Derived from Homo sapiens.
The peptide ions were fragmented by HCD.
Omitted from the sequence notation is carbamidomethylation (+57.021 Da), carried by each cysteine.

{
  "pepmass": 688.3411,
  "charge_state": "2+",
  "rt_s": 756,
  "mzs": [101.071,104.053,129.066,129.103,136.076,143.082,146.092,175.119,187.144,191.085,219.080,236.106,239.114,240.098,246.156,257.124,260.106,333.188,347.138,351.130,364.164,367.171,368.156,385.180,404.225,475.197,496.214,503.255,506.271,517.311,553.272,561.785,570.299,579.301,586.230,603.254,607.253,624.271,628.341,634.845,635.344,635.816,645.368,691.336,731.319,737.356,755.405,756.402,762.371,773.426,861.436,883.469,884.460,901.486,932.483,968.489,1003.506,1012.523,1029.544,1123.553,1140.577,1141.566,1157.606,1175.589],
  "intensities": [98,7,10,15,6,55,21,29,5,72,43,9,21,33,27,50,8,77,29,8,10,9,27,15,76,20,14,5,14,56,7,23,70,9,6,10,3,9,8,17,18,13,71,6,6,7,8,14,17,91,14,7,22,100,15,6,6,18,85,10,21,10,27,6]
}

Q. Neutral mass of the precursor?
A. M = (m/z − 1.00728) × 2 = 1374.668 Da.

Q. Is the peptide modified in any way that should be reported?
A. No, none to report.

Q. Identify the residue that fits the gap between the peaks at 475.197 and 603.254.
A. The difference is 128.057, which corresponds to glutamine (Q), residue mass 128.059.

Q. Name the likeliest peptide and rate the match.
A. SMQQQQQLASAR, probability 99%

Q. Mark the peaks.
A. [(175.119, "y1"), (246.156, "y2"), (333.188, "y3"), (404.225, "y4"), (517.311, "y5"), (645.368, "y6"), (773.426, "y7"), (901.486, "y8"), (1029.544, "y9"), (1157.606, "y10"), (579.301, "y10^2+"), (219.080, "b2"), (347.138, "b3"), (475.197, "b4"), (603.254, "b5"), (731.319, "b6"), (628.341, "y6-NH3"), (756.402, "y7-NH3"), (883.469, "y8-H2O"), (884.460, "y8-NH3"), (1012.523, "y9-NH3"), (506.271, "y9-H2O^2+"), (1140.577, "y10-NH3"), (570.299, "y10-H2O^2+"), (635.816, "y11-H2O^2+"), (586.230, "b5-NH3"), (191.085, "a2"), (257.124, "internal QQ"), (260.106, "internal MQ"), (385.180, "internal QQQ"), (101.071, "immonium Q"), (104.053, "immonium M")]

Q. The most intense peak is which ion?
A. The peak at m/z 901.486 is the ion y8, which here means the last 8 residues (QQQLASAR), charge 1+.

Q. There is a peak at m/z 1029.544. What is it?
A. The m/z 1029.544 peak is y9, meaning the last 9 residues (QQQQLASAR), charge 1+.

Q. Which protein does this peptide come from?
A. Chromatin target of PRMT1 protein (CHTOP, Q9Y3Y2), residues 40 to 51.

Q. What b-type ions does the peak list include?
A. b2, b3, b4, b5 and b6.